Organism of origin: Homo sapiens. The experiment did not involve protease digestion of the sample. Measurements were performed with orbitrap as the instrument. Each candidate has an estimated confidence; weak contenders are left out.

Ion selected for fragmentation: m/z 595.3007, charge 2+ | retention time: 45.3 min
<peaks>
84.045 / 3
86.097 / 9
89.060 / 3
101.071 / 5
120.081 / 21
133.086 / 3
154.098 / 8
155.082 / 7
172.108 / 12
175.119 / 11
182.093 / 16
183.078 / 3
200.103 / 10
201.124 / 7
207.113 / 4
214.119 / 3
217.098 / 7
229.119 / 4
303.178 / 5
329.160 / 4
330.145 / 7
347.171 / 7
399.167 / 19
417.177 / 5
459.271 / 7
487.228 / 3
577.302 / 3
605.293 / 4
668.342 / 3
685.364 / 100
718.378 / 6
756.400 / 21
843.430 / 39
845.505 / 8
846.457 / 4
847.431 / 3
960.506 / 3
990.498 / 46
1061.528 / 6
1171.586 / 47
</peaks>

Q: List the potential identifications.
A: QAFSAPENAVR (confidence 0.99)

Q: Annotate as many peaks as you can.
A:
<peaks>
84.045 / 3 imm. E-H2O
86.097 / 9 ?
89.060 / 3 ?
101.071 / 5 a1
120.081 / 21 imm. F
133.086 / 3 ?
154.098 / 8 ?
155.082 / 7 ?
172.108 / 12 a2
175.119 / 11 y1
182.093 / 16 b2-H2O
183.078 / 3 b2-NH3
200.103 / 10 b2
201.124 / 7 ?
207.113 / 4 ?
214.119 / 3 ?
217.098 / 7 ?
229.119 / 4 ?
303.178 / 5 ?
329.160 / 4 b3-H2O
330.145 / 7 b3-NH3
347.171 / 7 b3
399.167 / 19 ?
417.177 / 5 b4-NH3
459.271 / 7 y4
487.228 / 3 b5-H2O
577.302 / 3 ?
605.293 / 4 ?
668.342 / 3 y6-NH3
685.364 / 100 y6
718.378 / 6 ?
756.400 / 21 y7
843.430 / 39 y8
845.505 / 8 ?
846.457 / 4 ?
847.431 / 3 ?
960.506 / 3 ?
990.498 / 46 y9
1061.528 / 6 y10
1171.586 / 47 ?
</peaks>

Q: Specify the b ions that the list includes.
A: b2 and b3.